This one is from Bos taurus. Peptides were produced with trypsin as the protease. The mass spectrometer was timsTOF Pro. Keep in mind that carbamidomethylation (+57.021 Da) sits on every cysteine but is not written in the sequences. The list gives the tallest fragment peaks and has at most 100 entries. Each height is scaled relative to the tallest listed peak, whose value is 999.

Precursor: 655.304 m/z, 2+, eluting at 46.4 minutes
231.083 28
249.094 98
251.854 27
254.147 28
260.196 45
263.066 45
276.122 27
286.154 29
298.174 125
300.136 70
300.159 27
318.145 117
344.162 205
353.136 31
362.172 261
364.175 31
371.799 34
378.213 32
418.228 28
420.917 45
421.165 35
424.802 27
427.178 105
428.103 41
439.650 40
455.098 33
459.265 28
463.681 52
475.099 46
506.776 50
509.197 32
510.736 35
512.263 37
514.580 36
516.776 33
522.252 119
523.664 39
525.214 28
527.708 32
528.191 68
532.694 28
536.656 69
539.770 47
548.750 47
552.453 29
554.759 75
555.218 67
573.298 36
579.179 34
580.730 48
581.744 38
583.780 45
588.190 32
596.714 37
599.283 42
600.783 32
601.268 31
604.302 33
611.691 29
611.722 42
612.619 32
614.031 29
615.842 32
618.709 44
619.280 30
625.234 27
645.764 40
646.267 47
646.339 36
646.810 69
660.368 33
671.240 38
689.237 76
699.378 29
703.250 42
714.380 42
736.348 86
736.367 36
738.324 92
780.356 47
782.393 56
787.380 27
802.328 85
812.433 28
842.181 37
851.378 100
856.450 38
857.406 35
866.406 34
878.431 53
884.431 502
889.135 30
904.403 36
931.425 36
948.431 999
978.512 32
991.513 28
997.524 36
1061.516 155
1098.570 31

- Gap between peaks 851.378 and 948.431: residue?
  The two peaks differ by 97.053; this matches proline (P), residue mass 97.053.

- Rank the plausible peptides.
  M[Oxidation]TLPDVDM[Oxidation]DLK (99%)

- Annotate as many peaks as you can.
  231.083 [b2-H2O]; 260.196 [y2]; 298.174 [b3-CH4SO]; 344.162 [b3-H2O]; 362.172 [b3]; 427.178 [internal-PDVD]; 522.252 [y4]; 619.280 [y5-H2O]; 689.237 [internal-PDVDM[Oxidation]D]; 736.348 [y6]; 787.380 [y7-CH4SO]; 851.378 [y7]; 884.431 [y8-CH4SO]; 948.431 [y8]; 1061.516 [y9]; 1098.570 [y10-CH4SO]

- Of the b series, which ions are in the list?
  b3.

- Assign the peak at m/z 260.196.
  Ion y2 is the peak at m/z 260.196: the last 2 residues (LK), charge 1+.